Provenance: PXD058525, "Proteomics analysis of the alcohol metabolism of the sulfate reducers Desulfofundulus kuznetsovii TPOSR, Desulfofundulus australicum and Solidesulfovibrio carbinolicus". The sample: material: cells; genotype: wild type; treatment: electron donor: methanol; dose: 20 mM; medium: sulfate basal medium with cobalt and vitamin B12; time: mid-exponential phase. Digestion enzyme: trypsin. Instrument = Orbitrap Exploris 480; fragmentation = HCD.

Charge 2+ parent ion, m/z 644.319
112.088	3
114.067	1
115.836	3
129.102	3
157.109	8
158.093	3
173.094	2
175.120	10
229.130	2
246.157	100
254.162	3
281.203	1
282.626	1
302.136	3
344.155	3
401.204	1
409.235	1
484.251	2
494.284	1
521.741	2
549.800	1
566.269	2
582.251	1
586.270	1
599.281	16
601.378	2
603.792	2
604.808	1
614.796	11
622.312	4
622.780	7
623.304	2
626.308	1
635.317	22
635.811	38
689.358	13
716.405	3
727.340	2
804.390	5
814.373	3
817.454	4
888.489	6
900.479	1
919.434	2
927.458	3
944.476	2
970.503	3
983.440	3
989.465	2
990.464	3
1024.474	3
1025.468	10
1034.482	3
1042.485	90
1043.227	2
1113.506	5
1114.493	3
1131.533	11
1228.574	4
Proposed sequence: RPTEDQSLDAR, probability 0.99
Monoisotopic mass: 1286.6215 Da
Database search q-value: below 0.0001
Source protein: Phage shock protein A (C3Y92_03495, A0A4P6HHU5)
Residues whose order the peaks leave open: T3-E4
Assigned peaks: Imm-R-NH3 (112.09); y1-H2O+ (157.11); y1-NH3+ (158.09); y1+ (175.12); y2-NH3+ (229.13); y2+ (246.16); b2+ (254.16); y3-NH3+ (344.16); b4+ (484.25); b9++ (521.74); y10++ (566.27); b5-NH3+ (582.25); b5+ (599.28); precursor-H2O++ (635.32); precursor-NH3++ (635.81); y6+ (689.36); b6+ (727.34); y7+ (804.39); b7+ (814.37); b8+ (927.46); b9-H2O+ (1024.47); y9+ (1034.48); b9+ (1042.49); y10+ (1131.53)